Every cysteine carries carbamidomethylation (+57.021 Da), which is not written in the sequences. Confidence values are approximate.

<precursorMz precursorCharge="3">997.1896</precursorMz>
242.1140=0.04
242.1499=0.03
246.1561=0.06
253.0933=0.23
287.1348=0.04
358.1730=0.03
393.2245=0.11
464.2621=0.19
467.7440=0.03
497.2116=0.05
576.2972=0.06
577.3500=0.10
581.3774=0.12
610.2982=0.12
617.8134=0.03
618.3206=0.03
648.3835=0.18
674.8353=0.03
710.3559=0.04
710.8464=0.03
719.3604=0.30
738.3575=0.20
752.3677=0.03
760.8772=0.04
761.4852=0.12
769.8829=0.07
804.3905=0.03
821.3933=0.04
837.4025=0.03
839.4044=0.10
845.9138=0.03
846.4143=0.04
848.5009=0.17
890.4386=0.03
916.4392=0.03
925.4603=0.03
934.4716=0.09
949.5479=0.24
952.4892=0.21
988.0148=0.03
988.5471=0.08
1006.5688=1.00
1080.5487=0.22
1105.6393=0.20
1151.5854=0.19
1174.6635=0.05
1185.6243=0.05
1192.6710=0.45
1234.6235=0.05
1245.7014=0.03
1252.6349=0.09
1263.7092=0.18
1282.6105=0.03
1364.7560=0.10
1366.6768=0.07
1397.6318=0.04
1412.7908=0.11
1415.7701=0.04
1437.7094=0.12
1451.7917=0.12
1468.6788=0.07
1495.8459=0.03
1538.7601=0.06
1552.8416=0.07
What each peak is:
246.1561	y2 +AR
393.2245	y3 +F
464.2621	y4 +A
577.3500	y5 +I
648.3835	y6 +A
848.5009	y8 +SI
949.5479	y9 +T
1006.5688	y10 +G
1105.6393	y11 +V
1192.6710	y12 +S
1263.7092	y13 +A
1364.7560	y14 +T
1451.7917	y15 +S
1552.8416	y16 +T
253.0933	b2 +HD
497.2116	b4 +PF
610.2982	b5 +L
738.3575	b6 +Q
839.4044	b7 +T
952.4892	b8 +L
1080.5487	b9 +Q
1151.5854	b10 +A
576.2972	b10++
1252.6349	b11 +T
1366.6768	b12 +N
1437.7094	b13 +A
719.3604	b13++
1538.7601	b14 +T
769.8829	b14++
1174.6635	y12-H2O
1245.7014	y13-H2O
821.3933	b7-H2O
934.4716	b8-H2O
467.7440	b8-H2O++
1234.6235	b11-H2O
617.8134	b11-H2O++
674.8353	b12-H2O++
710.3559	b13-H2O++
710.8464	b13-NH3++
760.8772	b14-H2O++
804.3905	b15-H2O++
890.4386	b17-H2O++
242.1499	int LQ
287.1348	int ATN
358.1730	int ATNA
618.3206	b11-H2O++ isotope
ID: HDPFLQTLQATNATSTASVGTSIAIAFAR (prob. 0.90)
Modified residues: none
Molecular formula: C131H209N37O43
Calculated monoisotopic mass: 2988.5305 Da
Share of listed intensity explained: 86%
Bonds covered: 24 of 28
Organism: Frankia alni
Residues whose order the peaks leave open: H1-D2, P3-F4, S22-I23, A28-R29

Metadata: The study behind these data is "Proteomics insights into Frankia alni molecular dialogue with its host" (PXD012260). This one is from Frankia alni ACN14a. The sample: strain: ACN14a. Proteins were subjected to digestion with trypsin. The experiment used Q Exactive as its mass spectrometer.